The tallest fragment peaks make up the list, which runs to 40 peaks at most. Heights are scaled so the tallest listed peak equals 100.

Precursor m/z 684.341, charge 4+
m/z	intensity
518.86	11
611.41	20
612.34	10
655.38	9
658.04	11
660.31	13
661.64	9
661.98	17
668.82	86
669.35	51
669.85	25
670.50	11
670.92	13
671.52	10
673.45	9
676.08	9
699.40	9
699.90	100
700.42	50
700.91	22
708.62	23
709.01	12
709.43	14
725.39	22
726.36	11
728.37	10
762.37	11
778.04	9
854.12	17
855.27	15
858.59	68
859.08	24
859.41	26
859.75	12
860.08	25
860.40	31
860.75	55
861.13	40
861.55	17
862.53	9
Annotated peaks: 611.41 (y2) | 725.39 (y3) | 668.82 (y8++) | 699.90 (b7++) | 728.37 (b8++) | 612.34 (y2 isotope)
Proposed peptide: [TMTpro]-VK[TMTpro]AEC[Carbamidomethyl]SDGPC[Carbamidomethyl]C[Carbamidomethyl]HNC[Carbamidomethyl]K[TMTpro]
Confidence: 0.99
Chemical formula: C93[13C]21H187N27[15N]6O35S4
Explained intensity: 26%
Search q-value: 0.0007
From protein: Uncharacterized protein (LOC709999, A0A1D5R6E7)
Observed mass: 2733.335 Da
Order taken from the database: V1-D7, P9-H12, C14-K15

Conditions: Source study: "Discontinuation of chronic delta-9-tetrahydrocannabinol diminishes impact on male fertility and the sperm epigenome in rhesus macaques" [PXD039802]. This one is from Macaca mulatta. Sample details: run type: fraction series; material: seminal fluid; mixed conditions: pre-THC, moderate THC, heavy THC and post-discontinuation samples plus pooled reference. Proteins were digested with trypsin. For these measurements the instrument was Orbitrap Fusion. Fragment masses are of low resolution, good to about 0.5 m/z.